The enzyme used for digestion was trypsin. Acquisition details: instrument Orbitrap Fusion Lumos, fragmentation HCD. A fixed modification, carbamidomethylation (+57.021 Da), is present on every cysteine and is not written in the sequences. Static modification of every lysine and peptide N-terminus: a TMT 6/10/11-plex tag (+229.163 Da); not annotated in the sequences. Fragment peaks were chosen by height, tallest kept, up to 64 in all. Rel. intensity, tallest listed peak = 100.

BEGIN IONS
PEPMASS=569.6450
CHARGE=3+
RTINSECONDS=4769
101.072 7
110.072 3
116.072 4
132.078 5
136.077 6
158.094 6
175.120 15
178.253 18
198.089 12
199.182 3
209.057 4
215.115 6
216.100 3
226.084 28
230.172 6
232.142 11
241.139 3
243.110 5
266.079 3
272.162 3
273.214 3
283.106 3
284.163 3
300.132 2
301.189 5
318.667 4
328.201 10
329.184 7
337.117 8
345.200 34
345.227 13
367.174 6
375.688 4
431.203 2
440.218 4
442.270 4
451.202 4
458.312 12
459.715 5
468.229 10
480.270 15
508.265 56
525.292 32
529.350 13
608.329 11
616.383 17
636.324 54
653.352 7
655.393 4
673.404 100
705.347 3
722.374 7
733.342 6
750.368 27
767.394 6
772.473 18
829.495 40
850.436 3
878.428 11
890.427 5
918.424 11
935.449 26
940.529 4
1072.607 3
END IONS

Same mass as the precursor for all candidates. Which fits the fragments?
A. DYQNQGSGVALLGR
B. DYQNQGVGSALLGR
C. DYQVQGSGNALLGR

The answer is B, DYQNQGVGSALLGR. Ion types: b and y; matched: 13 for A, 15 for B and 8 for C.

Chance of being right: 99%
Interpreted peaks: 673.404 (y7+), 508.265 (b2+), 636.324 (b3+), 829.495 (y9+), 345.200 (b1+), 750.368 (b4+), 935.449 (b6+), 772.473 (y8+), 616.383 (y6+), 175.120 (y1+), 480.270 (a2+), 529.350 (y5+), 345.227 (y3+), 198.089 (internal GSA-H2O), 458.312 (y4+), 918.424 (b6-NH3+), 608.329 (a3+), 232.142 (y2+), 878.428 (b5+), 328.201 (y3-NH3+), 329.184 (internal GSAL), 101.072 (immonium Q), 722.374 (a4+), 215.115 (y2-NH3+), 230.172 (whole tag), 158.094 (y1-NH3+), 733.342 (b4-NH3+), 136.077 (immonium Y), 243.110 (internal QN), 655.393 (y7-H2O+), 940.529 (y10-NH3+), 850.436 (a5+), 272.162 (internal SAL), 216.100 (internal GSA), 300.132 (internal NQG)